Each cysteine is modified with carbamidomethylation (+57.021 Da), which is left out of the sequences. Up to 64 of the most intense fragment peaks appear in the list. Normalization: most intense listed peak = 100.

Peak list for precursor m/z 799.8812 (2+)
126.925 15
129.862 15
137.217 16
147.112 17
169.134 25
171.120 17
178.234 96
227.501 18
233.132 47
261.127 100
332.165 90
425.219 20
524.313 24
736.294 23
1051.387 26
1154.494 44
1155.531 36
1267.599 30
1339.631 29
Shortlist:
1) M(+15.99)LALSGQNIDDFMK	0.90
PTMs: oxidation on M1 | Calculated mass: 1597.7480 Da | Matched intensity: 51% | Cleavages seen: 5 of 13 | Observed mass: 1597.748 Da | Order not shown by the fragments: M1-L2, S5-D11, F12-M13
Peak identities: 147.112 y1; 425.219 y3; 1154.494 y10; 1267.599 y11; 261.127 b2; 332.165 b3; 233.132 a2

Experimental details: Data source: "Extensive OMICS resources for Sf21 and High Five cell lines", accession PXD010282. Species listed for the study: Spodoptera frugiperda and Trichoplusia ni. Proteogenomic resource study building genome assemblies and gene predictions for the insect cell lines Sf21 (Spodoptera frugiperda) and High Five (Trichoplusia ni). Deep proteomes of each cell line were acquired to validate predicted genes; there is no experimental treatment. Digested with trypsin. Peaks come from MaxQuant's processed lists, in which most multiply charged fragments are given as 1+.